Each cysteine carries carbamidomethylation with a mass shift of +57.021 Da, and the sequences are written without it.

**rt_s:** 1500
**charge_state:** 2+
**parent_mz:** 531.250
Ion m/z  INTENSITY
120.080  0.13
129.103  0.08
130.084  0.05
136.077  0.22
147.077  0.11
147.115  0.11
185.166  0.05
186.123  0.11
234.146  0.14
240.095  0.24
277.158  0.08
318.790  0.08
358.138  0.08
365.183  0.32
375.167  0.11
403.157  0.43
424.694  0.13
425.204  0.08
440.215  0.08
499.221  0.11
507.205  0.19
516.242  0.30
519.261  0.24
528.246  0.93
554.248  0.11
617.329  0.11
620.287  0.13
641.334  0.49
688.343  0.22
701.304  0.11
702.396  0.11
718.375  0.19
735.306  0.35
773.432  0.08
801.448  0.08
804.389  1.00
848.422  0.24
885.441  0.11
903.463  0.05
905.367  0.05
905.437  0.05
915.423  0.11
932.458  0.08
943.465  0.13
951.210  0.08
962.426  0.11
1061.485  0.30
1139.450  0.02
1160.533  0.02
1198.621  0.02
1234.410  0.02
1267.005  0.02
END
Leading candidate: EQYLYMSK
ID confidence: 99%
Modifications: none | Formula: C48H72N10O15S | Explained intensity: 52% | Bond coverage: 7 of 7 | Source protein: 14-3-3-like protein GF14 kappa (CEY00_Acc12151, A0A2R6QY89) | Protein positions: 6-13 | Protein's organism: Actinidia chinensis | Neutral mass: 1060.485 Da | Residues the ladder does not order: none
Peak assignments: 129.103 y1-H2O+ | 130.084 y1-NH3+ | 136.077 imm Y | 147.115 y1+ | 234.146 y2+ | 240.095 b2-H2O+ | 277.158 int. YL | 365.183 y3+ | 403.157 b3-H2O+ | 516.242 b4-H2O+ | 528.246 y4+ | 641.334 y5+ | 804.389 y6+ | 915.423 y7-NH3+ | 932.458 y7+

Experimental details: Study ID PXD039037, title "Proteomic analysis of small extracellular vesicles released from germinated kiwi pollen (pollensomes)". Species of origin: Actinidia chinensis. The digesting enzyme was trypsin. What were the spectra measured on? TripleTOF 6600.